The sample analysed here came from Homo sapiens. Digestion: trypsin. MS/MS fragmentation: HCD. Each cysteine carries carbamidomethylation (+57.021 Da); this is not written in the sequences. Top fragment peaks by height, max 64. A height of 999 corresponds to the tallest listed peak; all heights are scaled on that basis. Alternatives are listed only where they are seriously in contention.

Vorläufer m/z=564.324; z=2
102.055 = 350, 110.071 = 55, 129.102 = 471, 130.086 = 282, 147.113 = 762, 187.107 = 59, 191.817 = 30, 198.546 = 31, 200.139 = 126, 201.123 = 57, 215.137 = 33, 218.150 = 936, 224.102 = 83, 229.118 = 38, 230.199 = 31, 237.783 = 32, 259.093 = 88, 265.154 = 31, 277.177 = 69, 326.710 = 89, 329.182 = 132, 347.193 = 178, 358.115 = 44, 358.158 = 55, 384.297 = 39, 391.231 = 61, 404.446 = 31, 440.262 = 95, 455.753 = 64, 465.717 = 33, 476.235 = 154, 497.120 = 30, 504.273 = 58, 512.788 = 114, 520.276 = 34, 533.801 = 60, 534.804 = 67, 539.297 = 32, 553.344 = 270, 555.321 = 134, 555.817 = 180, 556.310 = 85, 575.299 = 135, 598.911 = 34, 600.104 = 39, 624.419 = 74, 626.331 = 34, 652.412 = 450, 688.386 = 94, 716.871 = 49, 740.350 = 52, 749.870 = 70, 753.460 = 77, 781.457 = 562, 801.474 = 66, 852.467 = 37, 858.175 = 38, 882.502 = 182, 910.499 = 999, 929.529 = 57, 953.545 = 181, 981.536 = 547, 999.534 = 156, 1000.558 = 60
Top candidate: (+42.01)-RQIIVEEAK
Confidence: very strong
Chemical formula: C49H86N14O16
Monoisotopic mass: 1126.6346 Da
Explained intensity: 82%
From protein: Cofilin-2 (CFL2, Q9Y281)
Residues: 45-53
Protein's organism: Homo sapiens
Precursor neutral mass: 1126.633 Da
Peak labels: immonium E at 102.055, y1-H2O at 129.102, y1-NH3 at 130.086, y1 at 147.113, y2-H2O at 200.139, y2-NH3 at 201.123, y2 at 218.150, internal VE at 229.118, internal EE at 259.093, b4++ at 277.177, b5++ at 326.710, y3-H2O at 329.182, y3 at 347.193, internal VEE at 358.158, b6++ at 391.231, b3 at 440.262, b7++ at 455.753, y4 at 476.235, b4 at 553.344, precursor-H2O++ at 555.321, y5 at 575.299, a5 at 624.419, b5 at 652.412, y6 at 688.386, a6 at 753.460, b6 at 781.457, y7 at 801.474, a7 at 882.502, b7 at 910.499, y8 at 929.529, a8 at 953.545, b8 at 981.536